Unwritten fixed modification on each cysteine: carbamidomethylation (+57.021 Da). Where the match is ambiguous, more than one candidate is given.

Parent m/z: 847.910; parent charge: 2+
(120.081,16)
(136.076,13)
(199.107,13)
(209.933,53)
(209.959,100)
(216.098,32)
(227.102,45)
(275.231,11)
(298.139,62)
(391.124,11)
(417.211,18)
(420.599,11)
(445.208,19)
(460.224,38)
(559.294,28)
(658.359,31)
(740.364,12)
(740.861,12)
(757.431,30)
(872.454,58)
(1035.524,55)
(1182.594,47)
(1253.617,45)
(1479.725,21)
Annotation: 120.081 is imm. F | 136.076 is imm. Y | 199.107 is int(PE-CO) | 216.098 is b2 | 227.102 is int(PE) | 298.139 is int(PEA) | 445.208 is int(PEAF) | 460.224 is y4 | 559.294 is y5 | 658.359 is y6 | 740.364 is y13²⁺ | 740.861 is y13²⁺ isotope | 757.431 is y7 | 872.454 is y8 | 1035.524 is y9 | 1182.594 is y10 | 1253.617 is y11 | 1479.725 is y13
Sequence: TNPEAFYDVVVGNNR
Estimated probability: 0.99
Runners-up: -
PTMs: none
Chemical formula: C74H111N21O25
Matched intensity: 74%
Neutral mass: 1693.805 Da
Order not shown by the fragments: T1-N2, P3-E4, G12-R15

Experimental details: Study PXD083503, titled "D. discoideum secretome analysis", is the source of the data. Species: Dictyostelium discoideum. Sample conditions: material: culture supernatant (secretome); treatment: starvation; time: 6 h; medium: phosphate buffer-sorbitol with 100 µM CaCl2. Enzyme: trypsin. These spectra were measured on Q Exactive.